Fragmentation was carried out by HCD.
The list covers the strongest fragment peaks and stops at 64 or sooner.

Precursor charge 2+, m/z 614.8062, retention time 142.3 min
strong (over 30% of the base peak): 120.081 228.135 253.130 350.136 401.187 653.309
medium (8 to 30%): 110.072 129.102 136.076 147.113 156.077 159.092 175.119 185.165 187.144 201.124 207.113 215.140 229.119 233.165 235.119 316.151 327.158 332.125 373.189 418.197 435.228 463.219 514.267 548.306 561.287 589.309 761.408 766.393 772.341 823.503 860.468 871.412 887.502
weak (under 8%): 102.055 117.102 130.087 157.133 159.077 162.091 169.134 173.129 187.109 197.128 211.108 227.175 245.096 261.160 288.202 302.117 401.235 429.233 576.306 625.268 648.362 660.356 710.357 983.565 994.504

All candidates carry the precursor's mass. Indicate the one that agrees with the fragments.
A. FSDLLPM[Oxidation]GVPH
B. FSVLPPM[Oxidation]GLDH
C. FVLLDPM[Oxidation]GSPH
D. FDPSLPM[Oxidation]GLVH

Answer: A, FSDLLPM[Oxidation]GVPH. Matched b and y ions: 9 for A, 2 for B, 2 for C and 2 for D.

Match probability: 99%
Ions assigned: immonium F = 120.081, y6+ = 653.309, y2+ = 253.130, b3+ = 350.136, internal-PM[Oxidation]GV = 401.187, y6-CH4SO+ = 589.309, b3-H2O+ = 332.125, internal-SDL = 316.151, b4+ = 463.219, a2+ = 207.113, internal-DL-CO = 201.124, y2-H2O+ = 235.119, a4+ = 435.228, y7+ = 766.393, immonium H = 110.072, y1+ = 156.077, y6++ = 327.158, internal-DL = 229.119, a5+ = 548.306, internal-PM[Oxidation]G = 302.117, internal-PM[Oxidation] = 245.096, b5+ = 576.306, internal-SDLL = 429.233, internal-VP-CO = 169.134, y9+ = 994.504, internal-VP = 197.128, internal-LL = 227.175